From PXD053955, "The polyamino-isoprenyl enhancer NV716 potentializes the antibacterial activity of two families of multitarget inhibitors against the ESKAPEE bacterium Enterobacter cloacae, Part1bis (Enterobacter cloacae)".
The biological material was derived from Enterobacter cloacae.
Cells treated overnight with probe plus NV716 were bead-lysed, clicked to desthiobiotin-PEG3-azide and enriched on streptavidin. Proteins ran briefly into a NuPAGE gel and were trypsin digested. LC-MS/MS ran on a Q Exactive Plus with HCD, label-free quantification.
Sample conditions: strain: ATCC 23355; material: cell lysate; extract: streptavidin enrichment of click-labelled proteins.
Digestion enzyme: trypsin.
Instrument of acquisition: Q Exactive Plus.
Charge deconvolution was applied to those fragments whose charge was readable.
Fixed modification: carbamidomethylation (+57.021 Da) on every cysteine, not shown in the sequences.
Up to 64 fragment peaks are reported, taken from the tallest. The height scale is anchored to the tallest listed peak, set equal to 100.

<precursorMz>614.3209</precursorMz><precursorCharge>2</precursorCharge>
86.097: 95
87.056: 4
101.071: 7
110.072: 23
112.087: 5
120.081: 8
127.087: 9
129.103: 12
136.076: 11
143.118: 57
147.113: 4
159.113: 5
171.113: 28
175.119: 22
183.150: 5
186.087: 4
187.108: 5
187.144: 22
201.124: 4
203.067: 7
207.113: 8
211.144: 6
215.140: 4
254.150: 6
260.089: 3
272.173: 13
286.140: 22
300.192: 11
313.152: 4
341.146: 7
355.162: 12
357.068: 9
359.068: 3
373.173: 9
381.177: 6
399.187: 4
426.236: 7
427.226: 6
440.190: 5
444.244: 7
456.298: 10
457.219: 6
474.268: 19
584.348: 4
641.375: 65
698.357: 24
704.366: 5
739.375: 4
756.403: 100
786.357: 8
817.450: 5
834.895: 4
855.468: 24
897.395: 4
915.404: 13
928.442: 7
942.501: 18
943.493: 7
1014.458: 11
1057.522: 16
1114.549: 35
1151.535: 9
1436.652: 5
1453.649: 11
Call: LGDSVDGQRPLA
Reliability: secure
Modifications: none; Theoretical neutral mass: 1226.6255 Da; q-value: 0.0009; Protein match: Thymidine phosphorylase (deoA, A0A156Q694); Species: Enterobacter cloacae; Measured neutral mass: 1226.627 Da
Peak labels: 300.192 = y3, 456.298 = y4, 584.348 = y5, 641.375 = y6, 756.403 = y7, 855.468 = y8, 942.501 = y9, 1057.522 = y10, 1114.549 = y11, 171.113 = b2, 286.140 = b3, 373.173 = b4, 928.442 = b9, 739.375 = y7-NH3, 355.162 = b4-H2O, 143.118 = a2, 159.113 = internal SV-CO, 183.150 = internal PL-CO, 186.087 = internal GQ, 187.108 = internal SV, 203.067 = internal DS, 211.144 = internal PL, 260.089 = internal GDS, 457.219 = internal DGQR, 86.097 = L/I immonium, 101.071 = Q immonium, 112.087 = R-NH3 immonium